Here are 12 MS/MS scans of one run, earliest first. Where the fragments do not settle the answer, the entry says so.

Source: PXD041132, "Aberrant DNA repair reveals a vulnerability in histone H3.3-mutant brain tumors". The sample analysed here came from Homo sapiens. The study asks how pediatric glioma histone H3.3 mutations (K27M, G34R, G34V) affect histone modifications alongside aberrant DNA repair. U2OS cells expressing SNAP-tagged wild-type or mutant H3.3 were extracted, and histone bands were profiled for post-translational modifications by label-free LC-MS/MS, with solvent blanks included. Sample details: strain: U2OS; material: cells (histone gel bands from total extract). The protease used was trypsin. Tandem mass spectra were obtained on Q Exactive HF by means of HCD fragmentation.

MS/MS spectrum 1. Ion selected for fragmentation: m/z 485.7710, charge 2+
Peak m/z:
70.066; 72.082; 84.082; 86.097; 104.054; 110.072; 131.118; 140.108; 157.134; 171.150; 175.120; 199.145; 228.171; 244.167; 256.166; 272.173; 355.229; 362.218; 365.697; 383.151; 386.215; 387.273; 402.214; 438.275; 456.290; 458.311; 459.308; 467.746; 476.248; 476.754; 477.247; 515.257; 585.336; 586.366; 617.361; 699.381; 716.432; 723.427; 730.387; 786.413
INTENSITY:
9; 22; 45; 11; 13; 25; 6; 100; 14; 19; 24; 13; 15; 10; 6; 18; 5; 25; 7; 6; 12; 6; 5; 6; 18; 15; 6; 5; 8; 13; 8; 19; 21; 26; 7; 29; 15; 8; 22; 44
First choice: K[+56.0262]SK[+56.0262]ENPR (65%); alternatively [+56.0262]-KSK[+56.0262]ENPR (20%)
These differ only in where the modification sits.
Protein: Transgelin-2 (TAGLN2, P37802)
Peak labels, taking the likeliest candidate:
ion	m/z
y6	786.413
y5	699.381
y1	175.120
y4	515.257
y2	272.173
a1	157.134
y3	386.215
a2	244.167
immonium P	70.066
b3-H2O	438.275

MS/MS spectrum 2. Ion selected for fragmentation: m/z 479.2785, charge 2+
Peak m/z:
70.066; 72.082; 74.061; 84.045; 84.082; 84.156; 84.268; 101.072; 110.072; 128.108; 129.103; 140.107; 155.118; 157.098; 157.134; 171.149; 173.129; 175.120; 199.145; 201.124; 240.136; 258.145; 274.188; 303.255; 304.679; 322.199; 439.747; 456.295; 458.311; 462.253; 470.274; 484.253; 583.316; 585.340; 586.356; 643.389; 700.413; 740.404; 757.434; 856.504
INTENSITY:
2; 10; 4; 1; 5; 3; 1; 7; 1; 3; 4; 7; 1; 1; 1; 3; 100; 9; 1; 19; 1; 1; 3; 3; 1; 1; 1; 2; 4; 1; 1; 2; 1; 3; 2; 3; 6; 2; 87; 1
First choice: TVGGGQK[+56.0262]VR (90%)
Protein: Multifunctional procollagen lysine hydroxylase and glycosyltransferase LH3 (PLOD3, O60568)
Peak labels:
ion	m/z
a2	173.129
y7	757.434
b2	201.124
immonium V	72.082
y1	175.120
immonium Q	101.072
y6	700.413
internal-VG-CO	129.103
a1	74.061
y3	458.311
y2	274.188
y5	643.389
y7-NH3	740.404
b3-H2O	240.136
b3	258.145
y8	856.504
immonium Q-NH3	84.045
internal-VG	157.098
y5 2+	322.199
parent-H2O 2+	470.274

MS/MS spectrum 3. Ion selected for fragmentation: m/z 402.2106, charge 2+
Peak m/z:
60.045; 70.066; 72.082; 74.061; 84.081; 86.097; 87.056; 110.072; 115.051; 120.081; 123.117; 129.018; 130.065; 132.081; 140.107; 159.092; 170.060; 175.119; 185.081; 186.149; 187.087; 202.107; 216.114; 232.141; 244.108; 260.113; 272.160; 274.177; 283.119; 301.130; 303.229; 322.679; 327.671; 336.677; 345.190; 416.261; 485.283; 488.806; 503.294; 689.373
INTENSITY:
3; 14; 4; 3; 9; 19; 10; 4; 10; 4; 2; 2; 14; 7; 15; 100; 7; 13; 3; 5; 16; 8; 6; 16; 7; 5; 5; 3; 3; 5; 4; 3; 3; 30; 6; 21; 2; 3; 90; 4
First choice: GGWSK[+56.0262]GR (90%)
Protein: High mobility group protein 20A (HMG20A, Q9NP66)
Peak labels:
ion	m/z
immonium W	159.092
y4	503.294
y5-NH3 2+	336.677
y3	416.261
y2	232.141
y1	175.119
b2	115.051
a2	87.056
internal-GW	244.108
y5 2+	345.190
internal-GW-CO	216.114
internal-SK[+56.0262]	272.160
b3	301.130
y5	689.373
b3-H2O	283.119
immonium S	60.045
y4-H2O	485.283

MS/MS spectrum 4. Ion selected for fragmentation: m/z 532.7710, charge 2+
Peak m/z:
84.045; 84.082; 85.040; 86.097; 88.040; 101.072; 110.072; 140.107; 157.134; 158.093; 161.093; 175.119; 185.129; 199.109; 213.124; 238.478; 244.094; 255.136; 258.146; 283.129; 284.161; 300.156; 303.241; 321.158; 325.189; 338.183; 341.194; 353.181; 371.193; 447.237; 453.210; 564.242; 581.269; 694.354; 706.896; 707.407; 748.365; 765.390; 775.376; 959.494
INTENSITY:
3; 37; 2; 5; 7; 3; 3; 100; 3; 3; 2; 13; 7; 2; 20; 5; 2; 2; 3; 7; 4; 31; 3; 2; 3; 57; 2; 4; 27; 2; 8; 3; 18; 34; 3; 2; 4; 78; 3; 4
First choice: DK[+56.0262]ALQDYR (90%)
Protein: 26S proteasome regulatory subunit 10B (PSMC6, P62333)
Peak labels:
ion	m/z
y6	765.390
y2	338.183
y5	694.354
b2	300.156
b3	371.193
y4	581.269
y1	175.119
y3	453.210
internal-AL	185.129
b2-NH3	283.129
a1	88.040
immonium L/I	86.097
b3-H2O	353.181
y6-NH3	748.365
immonium Q	101.072
immonium Q-NH3	84.045
y4-NH3	564.242
y1-NH3	158.093
internal-AL-CO	157.134
internal-QD	244.094
y2-NH3	321.158

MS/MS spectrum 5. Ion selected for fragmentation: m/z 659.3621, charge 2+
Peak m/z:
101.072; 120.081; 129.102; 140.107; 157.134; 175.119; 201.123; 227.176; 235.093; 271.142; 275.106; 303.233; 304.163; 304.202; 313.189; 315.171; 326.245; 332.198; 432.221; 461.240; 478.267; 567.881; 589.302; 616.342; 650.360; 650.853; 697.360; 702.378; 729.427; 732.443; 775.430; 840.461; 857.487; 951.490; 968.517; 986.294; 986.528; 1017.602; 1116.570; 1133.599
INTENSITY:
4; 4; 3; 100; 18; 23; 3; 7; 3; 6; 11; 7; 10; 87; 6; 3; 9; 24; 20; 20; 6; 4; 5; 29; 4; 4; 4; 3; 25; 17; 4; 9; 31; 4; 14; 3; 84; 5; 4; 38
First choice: K[+56.0262]FEQLK[+56.0262]QER (85%); alternatively [+56.0262]-KFEQLK[+56.0262]QER (5%)
These differ only in where the modification sits.
Protein: Polyadenylate-binding protein 4 (PABPC4, Q13310)
Peak labels, taking the likeliest candidate:
ion	m/z
a2	304.202
y7	986.528
y8	1133.599
y6	857.487
y4	616.342
y5	729.427
b2	332.198
y1	175.119
y3	432.221
b3	461.240
a1	157.134
y7-H2O	968.517
y2	304.163
y6-NH3	840.461
internal-K[+56.0262]Q	313.189
b4	589.302
immonium F	120.081
parent-NH3 2+	650.853
y8-NH3	1116.570
immonium Q	101.072
parent-H2O 2+	650.360
b5	702.378
b2-NH3	315.171

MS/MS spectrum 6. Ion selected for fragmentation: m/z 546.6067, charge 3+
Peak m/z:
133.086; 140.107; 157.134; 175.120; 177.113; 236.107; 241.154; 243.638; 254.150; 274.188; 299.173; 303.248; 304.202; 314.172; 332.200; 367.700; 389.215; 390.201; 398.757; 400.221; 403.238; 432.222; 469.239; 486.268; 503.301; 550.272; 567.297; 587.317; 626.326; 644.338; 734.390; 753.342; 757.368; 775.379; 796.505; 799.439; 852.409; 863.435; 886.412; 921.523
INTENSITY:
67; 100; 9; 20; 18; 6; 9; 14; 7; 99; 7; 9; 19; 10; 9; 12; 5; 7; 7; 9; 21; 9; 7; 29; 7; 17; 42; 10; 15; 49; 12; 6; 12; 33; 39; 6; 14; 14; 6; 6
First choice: [+56.0262]-KFAM[+15.9949]K[+56.0262]EMGTPDVR (50%); alternatively K[+56.0262]FAM[+15.9949]K[+56.0262]EMGTPDVR (40%)
These differ only in where the modification sits.
Protein: Large ribosomal subunit protein eL31 (RPL31, P62899)
Peak labels, taking the likeliest candidate:
ion	m/z
y2	274.188
y6	644.338
y7	775.379
y4	486.268
b3	403.238
y1	175.120
a2	304.202
b4	550.272
y6-H2O	626.326
y4 2+	243.638
b6	863.435
y7-H2O	757.368
b5	734.390
b5 2+	367.700
y5	587.317
internal-K[+56.0262]E	314.172
b6 2+	432.222
a1	157.134
b2	332.200
y4-NH3	469.239
b6-CH4SO	799.439
y8-H2O	886.412
y3	389.215

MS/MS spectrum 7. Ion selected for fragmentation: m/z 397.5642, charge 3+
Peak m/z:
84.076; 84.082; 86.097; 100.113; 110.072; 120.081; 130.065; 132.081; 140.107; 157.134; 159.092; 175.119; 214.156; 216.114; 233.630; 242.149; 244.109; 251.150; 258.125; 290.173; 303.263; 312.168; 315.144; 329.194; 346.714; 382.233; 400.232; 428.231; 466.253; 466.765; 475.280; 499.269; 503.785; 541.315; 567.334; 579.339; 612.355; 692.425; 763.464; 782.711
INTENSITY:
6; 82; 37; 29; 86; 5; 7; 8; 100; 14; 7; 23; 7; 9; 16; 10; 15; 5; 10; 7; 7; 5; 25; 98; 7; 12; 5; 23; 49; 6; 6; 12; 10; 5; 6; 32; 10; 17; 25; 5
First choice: K[+56.0262]GWALLHPGR (75%); alternatively [+56.0262]-KGWALLHPGR (10%)
These differ only in where the modification sits.
Protein: Multifunctional procollagen lysine hydroxylase and glycosyltransferase LH3 (PLOD3, O60568)
Peak labels, taking the likeliest candidate:
ion	m/z
y3	329.194
immonium H	110.072
y4	466.253
immonium L/I	86.097
y5	579.339
y7	763.464
internal-GWA	315.144
y1	175.119
b3	428.231
y6	692.425
y4 2+	233.630
internal-GW	244.109
a1	157.134
b4	499.269
y7 2+	382.233
internal-WA	258.125
b2	242.149
y9 2+	503.785
b5	612.355
internal-GW-CO	216.114
immonium W	159.092
y5 2+	290.173
y6 2+	346.714
a2	214.156
y8 2+	475.280
y8-NH3 2+	466.765
internal-LH	251.150
y3-NH3	312.168
a3	400.232

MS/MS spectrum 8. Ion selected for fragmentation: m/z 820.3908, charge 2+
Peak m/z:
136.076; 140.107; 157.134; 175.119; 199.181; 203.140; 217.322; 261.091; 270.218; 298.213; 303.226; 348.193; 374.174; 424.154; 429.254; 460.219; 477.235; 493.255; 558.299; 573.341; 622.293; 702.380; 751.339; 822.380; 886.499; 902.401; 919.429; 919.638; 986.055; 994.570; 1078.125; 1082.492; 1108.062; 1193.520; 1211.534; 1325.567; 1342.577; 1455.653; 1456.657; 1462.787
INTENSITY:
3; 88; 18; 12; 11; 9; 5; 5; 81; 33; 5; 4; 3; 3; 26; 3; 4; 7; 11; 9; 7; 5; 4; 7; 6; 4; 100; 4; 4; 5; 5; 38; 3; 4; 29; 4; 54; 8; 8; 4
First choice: K[+56.0262]LMEYPAEENGFR (90%)
Protein: Autophagy protein 5 (ATG5, Q9H1Y0)
Peak labels:
ion	m/z
y8	919.429
a2	270.218
y11	1342.577
y9	1082.492
b2	298.213
y10	1211.534
b3	429.254
a1	157.134
y1	175.119
b4	558.299
y12 13C	1456.657
y12	1455.653
y4	493.255
y5	622.293
y7	822.380
internal-ME	261.091
y10-H2O	1193.520
y8-NH3	902.401
y6	751.339
y8 2+	460.219
internal-LME	374.174
internal-MEY	424.154
immonium Y	136.076

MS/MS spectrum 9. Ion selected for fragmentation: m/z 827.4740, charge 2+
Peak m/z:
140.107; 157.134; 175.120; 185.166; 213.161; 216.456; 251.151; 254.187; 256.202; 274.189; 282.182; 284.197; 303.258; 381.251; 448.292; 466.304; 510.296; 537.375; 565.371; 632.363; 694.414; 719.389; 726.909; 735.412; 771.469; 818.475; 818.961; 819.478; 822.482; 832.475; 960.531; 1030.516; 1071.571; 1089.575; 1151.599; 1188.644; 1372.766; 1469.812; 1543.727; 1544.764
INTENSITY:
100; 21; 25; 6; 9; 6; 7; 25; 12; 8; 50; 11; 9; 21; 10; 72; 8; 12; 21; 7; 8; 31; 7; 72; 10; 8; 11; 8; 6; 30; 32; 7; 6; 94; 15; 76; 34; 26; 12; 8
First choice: K[+56.0262]PK[+56.0262]VEQLSNMIVR (90%)
Protein: Transforming growth factor beta-1 proprotein (TGFB1, P01137)
Peak labels:
ion	m/z
y9	1089.575
y10	1188.644
b3	466.304
y12 2+	735.412
b2	282.182
y11	1372.766
y8	960.531
y6	719.389
y7	832.475
y12	1469.812
a2	254.187
y1	175.120
a1	157.134
b4	565.371
internal-PK[+56.0262]V	381.251
internal-K[+56.0262]V-CO	256.202
a4	537.375
parent-NH3 2+	818.961
internal-K[+56.0262]V	284.197
b3-H2O	448.292
internal-IV	213.161
parent-H2O 2+	818.475
y2	274.189
internal-PK[+56.0262]VE	510.296
b5	694.414
y5	632.363
y9-H2O	1071.571
b6	822.482
internal-IV-CO	185.166

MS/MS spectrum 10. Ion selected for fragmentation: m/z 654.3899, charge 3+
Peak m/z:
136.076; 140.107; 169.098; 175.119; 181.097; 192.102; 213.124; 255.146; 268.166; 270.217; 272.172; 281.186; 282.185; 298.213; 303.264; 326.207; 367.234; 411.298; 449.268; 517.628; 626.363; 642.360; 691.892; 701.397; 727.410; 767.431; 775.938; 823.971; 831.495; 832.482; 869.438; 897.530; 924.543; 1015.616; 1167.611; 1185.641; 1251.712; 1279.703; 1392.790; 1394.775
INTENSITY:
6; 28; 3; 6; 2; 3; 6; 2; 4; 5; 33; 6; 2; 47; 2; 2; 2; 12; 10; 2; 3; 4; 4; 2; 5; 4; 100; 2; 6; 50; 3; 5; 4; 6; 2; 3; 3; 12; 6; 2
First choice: LK[+56.0262]LPAVVTADLRLNEPR (90%)
Protein: Electron transfer flavoprotein subunit beta (ETFB, P38117)
Peak labels:
ion	m/z
y14 2+	775.938
y15 2+	832.482
b2	298.213
y2	272.172
b3	411.298
y7 2+	449.268
b2-NH3	281.186
y1	175.119
y13 2+	727.410
a2	270.217
y7	897.530
y12 2+	691.892
y16 2+	924.543
y11 2+	642.360
internal-PAV	268.166
internal-PA	169.098
y10-NH3	1167.611
y2-NH3	255.146
y14 3+	517.628
internal-PAVV	367.234
y15-NH3 2+	823.971

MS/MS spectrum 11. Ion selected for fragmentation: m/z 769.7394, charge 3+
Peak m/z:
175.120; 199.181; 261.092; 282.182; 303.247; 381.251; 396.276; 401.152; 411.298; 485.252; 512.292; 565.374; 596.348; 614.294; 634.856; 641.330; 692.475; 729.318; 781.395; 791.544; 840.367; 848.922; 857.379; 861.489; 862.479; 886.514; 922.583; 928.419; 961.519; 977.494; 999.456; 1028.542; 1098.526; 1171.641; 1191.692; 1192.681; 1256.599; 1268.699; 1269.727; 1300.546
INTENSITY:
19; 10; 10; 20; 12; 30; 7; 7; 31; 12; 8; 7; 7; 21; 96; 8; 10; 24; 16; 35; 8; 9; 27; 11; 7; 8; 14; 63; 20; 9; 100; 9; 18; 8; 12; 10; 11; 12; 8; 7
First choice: LIK[+56.0262]PK[+56.0262]VMEGTVAAQDEFYR (85%); alternatively anything else (15%)
Protein: Tyrosine-protein kinase CSK (CSK, P41240)
Peak labels:
ion	m/z
y8	999.456
y7	928.419
b6	791.544
b3	411.298
internal-PK[+56.0262]V	381.251
y6	857.379
y5	729.318
y4	614.294
internal-K[+56.0262]P	282.182
y1	175.120
y9	1098.526
b7	922.583
y3	485.252
b10-H2O	1191.692
y11	1256.599
a2	199.181
b5	692.475
b10-NH3	1192.681
internal-ME	261.092
internal-PK[+56.0262]VM	512.292
b6 2+	396.276
b10-H2O 2+	596.348
internal-K[+56.0262]PK[+56.0262]V	565.374

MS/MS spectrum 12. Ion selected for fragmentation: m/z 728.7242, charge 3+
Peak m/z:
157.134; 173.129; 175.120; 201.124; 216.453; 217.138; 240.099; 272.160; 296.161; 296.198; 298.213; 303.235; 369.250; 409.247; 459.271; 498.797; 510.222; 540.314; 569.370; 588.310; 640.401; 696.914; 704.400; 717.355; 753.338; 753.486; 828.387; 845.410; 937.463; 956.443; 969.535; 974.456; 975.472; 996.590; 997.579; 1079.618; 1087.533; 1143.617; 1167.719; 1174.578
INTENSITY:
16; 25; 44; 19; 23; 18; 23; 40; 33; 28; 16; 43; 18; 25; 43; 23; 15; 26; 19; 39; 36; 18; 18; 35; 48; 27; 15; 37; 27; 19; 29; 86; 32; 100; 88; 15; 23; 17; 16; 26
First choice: SK[+56.0262]LK[+56.0262]AIEQSIEQEEGLNR (90%)
Protein: Syntaxin-1B (STX1B, P61266)
Peak labels:
ion	m/z
y8	974.456
y1	175.120
y4	459.271
b2	272.160
y5	588.310
y7	845.410
b5	640.401
y6	717.355
b6	753.486
y10	1174.578
b9-H2O 2+	540.314
internal-SI-CO	173.129
y9	1087.533
b4	569.370
y8-H2O	956.443
internal-SI	201.124
internal-LK[+56.0262]A	369.250
internal-K[+56.0262]L	298.213
b9-H2O	1079.618
y7-NH3	828.387